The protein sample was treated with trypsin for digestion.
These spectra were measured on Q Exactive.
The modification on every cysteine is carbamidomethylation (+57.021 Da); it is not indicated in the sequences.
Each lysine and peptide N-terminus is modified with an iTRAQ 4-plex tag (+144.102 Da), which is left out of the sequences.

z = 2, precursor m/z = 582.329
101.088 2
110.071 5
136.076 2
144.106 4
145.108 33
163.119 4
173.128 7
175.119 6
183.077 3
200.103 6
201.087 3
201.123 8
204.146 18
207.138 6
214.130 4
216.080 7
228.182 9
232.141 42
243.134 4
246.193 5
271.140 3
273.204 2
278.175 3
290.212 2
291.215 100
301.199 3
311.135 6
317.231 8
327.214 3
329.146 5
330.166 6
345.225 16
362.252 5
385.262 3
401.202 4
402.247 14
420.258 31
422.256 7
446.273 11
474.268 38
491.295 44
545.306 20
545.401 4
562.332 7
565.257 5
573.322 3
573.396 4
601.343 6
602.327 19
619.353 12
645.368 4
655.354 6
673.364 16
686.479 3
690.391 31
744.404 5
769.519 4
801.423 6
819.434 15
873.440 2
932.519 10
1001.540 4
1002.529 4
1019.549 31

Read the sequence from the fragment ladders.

Precursor m/z 582.329 at 2+ works out to 1162.643 Da neutral mass.

y ions read from the C-terminal end; the starting point is water plus a proton (19.018):
y1 291.215: +272.197 = K(+144.10)
y2 420.258: +129.043 = E
y3 491.295: +71.037 = A
y4 619.353: +128.058 = Q
y5 690.391: +71.038 = A
y6 819.434: +129.043 = E
y7 932.519: +113.085 = L/I
Mass difference, last y ion to MH+: 231.13 = S with the terminal +144.10

The b series is read from the N-terminus and starts from a proton (1.007):
b1 232.141: +231.134 = S with the terminal +144.10
b2 345.225: +113.084 = L/I
b3 474.268: +129.043 = E
b4 545.306: +71.038 = A
b5 673.364: +128.058 = Q
b6 744.404: +71.040 = A
b7 873.440: +129.036 = E
Interval from the last b ion to the full peptide (MH+ less H2O): 272.20 = K(+144.10)

Sequence matched: SLEAQAEK (theoretical mass 1162.644 Da). The masses do not tell L from I, so that choice is not read from the ladders.

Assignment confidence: 99%
Peak annotations: 291.215 -> y1 | 420.258 -> y2 | 491.295 -> y3 | 619.353 -> y4 | 690.391 -> y5 | 819.434 -> y6 | 932.519 -> y7 | 232.141 -> b1 | 345.225 -> b2 | 474.268 -> b3 | 545.306 -> b4 | 673.364 -> b5 | 744.404 -> b6 | 873.440 -> b7 | 273.204 -> y1-H2O | 402.247 -> y2-H2O | 601.343 -> y4-H2O | 602.327 -> y4-NH3 | 801.423 -> y6-H2O | 327.214 -> b2-H2O | 655.354 -> b5-H2O | 204.146 -> a1 | 317.231 -> a2 | 446.273 -> a3 | 645.368 -> a5 | 573.322 -> parent-H2O++ | 183.077 -> EA-H2O internal | 200.103 -> AQ internal | 201.087 -> EA internal | 243.134 -> LE internal | 271.140 -> AQA internal | 311.135 -> EAQ-H2O internal | 329.146 -> EAQ internal | 145.108 -> cleaved tag